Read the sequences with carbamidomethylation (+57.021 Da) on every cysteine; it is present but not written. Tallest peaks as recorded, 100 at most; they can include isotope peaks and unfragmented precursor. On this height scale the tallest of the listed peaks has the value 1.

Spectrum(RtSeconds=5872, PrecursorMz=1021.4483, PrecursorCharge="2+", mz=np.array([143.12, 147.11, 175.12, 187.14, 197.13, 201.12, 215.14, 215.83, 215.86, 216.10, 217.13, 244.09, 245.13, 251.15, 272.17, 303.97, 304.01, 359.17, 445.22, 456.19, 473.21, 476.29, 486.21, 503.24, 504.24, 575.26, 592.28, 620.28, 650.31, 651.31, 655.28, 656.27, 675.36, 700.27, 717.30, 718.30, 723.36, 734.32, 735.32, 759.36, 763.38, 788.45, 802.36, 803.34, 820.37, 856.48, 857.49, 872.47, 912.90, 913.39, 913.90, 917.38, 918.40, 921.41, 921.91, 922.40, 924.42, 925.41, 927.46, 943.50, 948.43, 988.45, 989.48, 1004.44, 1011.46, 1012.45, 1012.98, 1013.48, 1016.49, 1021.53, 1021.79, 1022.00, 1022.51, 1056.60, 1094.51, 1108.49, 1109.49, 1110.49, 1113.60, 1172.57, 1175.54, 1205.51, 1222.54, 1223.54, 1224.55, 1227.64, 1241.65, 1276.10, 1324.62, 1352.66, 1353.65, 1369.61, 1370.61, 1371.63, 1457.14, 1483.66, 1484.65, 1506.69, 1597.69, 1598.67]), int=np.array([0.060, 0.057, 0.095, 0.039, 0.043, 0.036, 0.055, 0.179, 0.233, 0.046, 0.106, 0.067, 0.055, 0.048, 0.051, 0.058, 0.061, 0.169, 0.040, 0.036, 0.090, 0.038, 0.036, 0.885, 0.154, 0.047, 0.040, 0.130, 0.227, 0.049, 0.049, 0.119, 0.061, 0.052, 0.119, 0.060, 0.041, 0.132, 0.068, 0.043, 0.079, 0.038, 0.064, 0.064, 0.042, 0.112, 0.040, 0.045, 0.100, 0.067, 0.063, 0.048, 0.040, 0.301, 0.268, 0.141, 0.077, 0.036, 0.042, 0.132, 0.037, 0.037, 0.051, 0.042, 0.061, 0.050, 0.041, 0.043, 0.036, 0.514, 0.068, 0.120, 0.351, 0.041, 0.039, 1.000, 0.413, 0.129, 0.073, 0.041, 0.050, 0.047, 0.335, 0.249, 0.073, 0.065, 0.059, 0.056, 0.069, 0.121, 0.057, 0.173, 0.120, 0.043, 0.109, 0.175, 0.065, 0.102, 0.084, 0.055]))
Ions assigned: no assignments
Sequences that fit: no reliable match
Measured neutral mass: 2040.882 Da

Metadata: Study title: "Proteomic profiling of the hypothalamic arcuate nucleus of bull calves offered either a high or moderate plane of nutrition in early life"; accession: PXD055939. Species: Bos taurus. Sample conditions: material: hypothalamic arcuate nucleus. The digestion used trypsin. Measured on Q Exactive HF (HCD).